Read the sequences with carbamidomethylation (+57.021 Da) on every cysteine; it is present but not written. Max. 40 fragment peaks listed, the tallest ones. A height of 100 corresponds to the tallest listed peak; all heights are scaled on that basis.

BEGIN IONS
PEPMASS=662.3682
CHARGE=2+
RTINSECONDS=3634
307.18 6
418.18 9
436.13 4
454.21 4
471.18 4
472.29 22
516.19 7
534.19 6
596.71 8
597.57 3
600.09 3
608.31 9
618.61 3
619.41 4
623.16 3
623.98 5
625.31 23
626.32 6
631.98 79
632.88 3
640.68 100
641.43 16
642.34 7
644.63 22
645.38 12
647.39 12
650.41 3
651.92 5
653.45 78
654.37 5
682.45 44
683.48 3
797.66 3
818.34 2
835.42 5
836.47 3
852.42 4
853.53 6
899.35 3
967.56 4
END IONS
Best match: QDLNK(+43.01)PLPVEK (tentative, 40%)
Marked peaks: 471.18 = b4, 472.29 = y4, 625.31 = b5-NH3, 626.32 = b5-NH3 isotope, 653.45 = p-H2O++, 682.45 = y6, 683.48 = y6 isotope, 852.42 = b7, 853.53 = y7, 967.56 = y8

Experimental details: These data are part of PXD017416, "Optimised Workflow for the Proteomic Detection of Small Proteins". Taxon: Bacillus subtilis subsp. subtilis str. 168. Recorded for this sample: strain: 168 trp+; material: cells; extract: Lys-C digest; method: LTQ Orbitrap Elite, CID. The technique used to fragment the peptides was CID. Low-resolution MS/MS; allow 0.5 m/z on fragment masses.